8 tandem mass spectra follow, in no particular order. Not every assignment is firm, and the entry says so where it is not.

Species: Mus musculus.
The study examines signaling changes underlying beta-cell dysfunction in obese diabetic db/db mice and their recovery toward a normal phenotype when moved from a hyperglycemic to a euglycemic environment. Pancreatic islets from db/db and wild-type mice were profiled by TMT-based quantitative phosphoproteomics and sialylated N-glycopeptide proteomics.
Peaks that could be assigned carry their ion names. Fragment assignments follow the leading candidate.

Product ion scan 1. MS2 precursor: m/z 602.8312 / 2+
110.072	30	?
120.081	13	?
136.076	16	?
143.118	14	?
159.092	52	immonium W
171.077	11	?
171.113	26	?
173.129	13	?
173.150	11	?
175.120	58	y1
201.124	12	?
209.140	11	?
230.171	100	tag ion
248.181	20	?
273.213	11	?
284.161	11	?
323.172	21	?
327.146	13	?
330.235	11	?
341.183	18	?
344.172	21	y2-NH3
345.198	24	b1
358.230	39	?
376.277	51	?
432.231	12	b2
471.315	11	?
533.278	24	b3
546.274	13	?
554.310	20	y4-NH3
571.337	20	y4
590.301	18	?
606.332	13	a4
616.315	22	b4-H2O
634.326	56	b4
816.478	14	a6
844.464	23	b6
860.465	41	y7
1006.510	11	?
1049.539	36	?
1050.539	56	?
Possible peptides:
1. [TMT6plex]-N[Deamidated]STTPLWR 0.99
Calculated monoisotopic mass: 1203.6451 Da | Mass error: +2.3 ppm | Organism: Mus musculus | Order not fixed by the main ion series: P5-L6

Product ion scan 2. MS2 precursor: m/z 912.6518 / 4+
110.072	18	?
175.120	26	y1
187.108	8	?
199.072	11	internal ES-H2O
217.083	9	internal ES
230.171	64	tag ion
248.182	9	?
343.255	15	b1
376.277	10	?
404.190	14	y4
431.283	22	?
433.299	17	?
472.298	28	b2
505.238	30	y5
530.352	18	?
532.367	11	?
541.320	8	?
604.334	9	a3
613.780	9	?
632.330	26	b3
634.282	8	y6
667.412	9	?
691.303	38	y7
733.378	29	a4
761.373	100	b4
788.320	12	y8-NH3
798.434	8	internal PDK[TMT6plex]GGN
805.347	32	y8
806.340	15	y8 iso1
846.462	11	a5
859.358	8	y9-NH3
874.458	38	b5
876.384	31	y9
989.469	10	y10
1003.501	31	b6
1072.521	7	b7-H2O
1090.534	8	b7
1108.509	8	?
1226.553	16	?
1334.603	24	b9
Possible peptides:
1. [TMT6plex]-LEC[Carbamidomethyl]ELESEDPDK[TMT6plex]GGNES[Phospho]DDLANGETGGDR isolated at M+1 0.98
Calculated monoisotopic mass: 3645.5667 Da | Organism: Mus musculus | Order not fixed by the main ion series: E8-D9, P10-D19, G26-D28

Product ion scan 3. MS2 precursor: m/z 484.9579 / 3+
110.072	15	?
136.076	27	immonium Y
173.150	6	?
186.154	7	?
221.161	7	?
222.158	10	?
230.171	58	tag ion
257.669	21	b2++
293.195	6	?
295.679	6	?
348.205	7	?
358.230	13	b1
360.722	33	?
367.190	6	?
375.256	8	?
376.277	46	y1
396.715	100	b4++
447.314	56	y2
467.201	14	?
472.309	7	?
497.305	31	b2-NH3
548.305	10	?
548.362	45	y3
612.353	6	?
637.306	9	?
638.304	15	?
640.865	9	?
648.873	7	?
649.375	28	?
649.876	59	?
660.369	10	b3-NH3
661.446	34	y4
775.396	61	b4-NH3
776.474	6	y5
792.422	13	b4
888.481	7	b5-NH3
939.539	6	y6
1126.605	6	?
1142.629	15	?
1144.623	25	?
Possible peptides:
1. [TMT6plex]-QRYN[Deamidated]LTAK[TMT6plex] 0.99
Calculated monoisotopic mass: 1451.8502 Da | Mass error: +1.1 ppm | Organism: Mus musculus | Order not fixed by the main ion series: none

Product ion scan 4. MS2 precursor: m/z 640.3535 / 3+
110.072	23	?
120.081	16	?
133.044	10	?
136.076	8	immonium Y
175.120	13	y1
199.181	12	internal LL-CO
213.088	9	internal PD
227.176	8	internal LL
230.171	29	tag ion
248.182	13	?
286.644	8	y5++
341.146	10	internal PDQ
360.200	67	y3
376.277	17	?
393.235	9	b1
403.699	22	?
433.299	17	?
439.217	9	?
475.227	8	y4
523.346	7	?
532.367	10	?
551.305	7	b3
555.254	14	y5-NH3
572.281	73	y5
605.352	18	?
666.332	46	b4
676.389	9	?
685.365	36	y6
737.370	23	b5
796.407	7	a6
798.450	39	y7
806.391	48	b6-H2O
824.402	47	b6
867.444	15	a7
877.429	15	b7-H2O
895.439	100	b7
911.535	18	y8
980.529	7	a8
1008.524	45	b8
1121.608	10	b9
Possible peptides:
1. [TMT6plex]-YTGN[Deamidated]ASALLILPDQGR 0.99
Calculated monoisotopic mass: 1918.0363 Da | Mass error: +1.2 ppm | Organism: Mus musculus | Order not fixed by the main ion series: T2-G3, Q14-G15

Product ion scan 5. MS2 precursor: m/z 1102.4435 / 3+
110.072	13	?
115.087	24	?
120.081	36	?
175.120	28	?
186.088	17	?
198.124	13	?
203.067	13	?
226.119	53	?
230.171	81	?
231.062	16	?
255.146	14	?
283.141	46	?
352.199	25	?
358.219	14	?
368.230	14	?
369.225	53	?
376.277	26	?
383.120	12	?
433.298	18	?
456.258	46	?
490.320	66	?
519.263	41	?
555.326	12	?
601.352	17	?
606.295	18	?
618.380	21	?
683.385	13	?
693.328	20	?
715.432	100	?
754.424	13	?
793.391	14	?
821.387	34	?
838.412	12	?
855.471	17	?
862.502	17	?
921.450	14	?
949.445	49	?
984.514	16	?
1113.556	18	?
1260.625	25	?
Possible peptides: unassigned

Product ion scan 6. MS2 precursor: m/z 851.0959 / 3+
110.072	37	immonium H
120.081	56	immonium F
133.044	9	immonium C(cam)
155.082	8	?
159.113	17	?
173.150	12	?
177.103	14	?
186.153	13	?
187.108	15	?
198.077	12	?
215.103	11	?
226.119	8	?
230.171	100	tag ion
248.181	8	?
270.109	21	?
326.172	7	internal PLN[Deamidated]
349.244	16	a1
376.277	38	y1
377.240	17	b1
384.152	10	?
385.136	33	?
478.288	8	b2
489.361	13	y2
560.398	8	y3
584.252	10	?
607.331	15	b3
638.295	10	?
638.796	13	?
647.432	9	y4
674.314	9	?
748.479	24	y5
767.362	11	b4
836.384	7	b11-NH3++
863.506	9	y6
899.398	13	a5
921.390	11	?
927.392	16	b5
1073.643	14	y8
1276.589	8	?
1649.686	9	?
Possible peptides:
1. [TMT6plex]-FTEC[Carbamidomethyl]C[Carbamidomethyl]HEERPLN[Deamidated]TSALK[TMT6plex] 0.99
Calculated monoisotopic mass: 2550.2612 Da | Mass error: +1.8 ppm | Organism: Mus musculus | Order not fixed by the main ion series: H6-R9, P10-L11

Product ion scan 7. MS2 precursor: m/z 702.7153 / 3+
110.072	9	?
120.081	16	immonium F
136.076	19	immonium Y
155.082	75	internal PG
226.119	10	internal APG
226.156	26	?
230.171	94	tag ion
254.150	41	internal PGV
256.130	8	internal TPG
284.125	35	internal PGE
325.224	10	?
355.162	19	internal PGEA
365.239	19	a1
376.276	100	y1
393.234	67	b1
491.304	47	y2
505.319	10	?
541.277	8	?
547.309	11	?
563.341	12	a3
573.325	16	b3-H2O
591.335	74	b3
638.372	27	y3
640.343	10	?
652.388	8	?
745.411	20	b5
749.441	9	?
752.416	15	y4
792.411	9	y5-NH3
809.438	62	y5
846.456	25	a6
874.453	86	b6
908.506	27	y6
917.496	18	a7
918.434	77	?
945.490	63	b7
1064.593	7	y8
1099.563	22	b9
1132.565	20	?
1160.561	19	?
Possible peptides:
1. [TMT6plex]-YPTPGEAPGVVGNFN[Deamidated]K[TMT6plex] 0.99
Calculated monoisotopic mass: 2105.1199 Da | Mass error: +2.0 ppm | Organism: Mus musculus | Order not fixed by the main ion series: P2-T3, P4-G5

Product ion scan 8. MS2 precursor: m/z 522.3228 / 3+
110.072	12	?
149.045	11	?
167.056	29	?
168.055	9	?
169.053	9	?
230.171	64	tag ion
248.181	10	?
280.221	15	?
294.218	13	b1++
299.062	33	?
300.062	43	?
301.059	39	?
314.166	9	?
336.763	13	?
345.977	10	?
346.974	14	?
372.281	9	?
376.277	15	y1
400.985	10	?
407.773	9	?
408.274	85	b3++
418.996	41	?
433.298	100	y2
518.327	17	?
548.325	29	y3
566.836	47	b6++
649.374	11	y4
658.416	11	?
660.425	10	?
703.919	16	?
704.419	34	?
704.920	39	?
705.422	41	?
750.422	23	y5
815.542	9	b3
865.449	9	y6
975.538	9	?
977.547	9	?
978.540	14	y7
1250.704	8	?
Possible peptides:
1. [TMT6plex]-K[TMT6plex]IN[Deamidated]TTN[Deamidated]GK[TMT6plex] 0.99
Calculated monoisotopic mass: 1563.9441 Da | Mass error: +1.6 ppm | Organism: Mus musculus | Order not fixed by the main ion series: none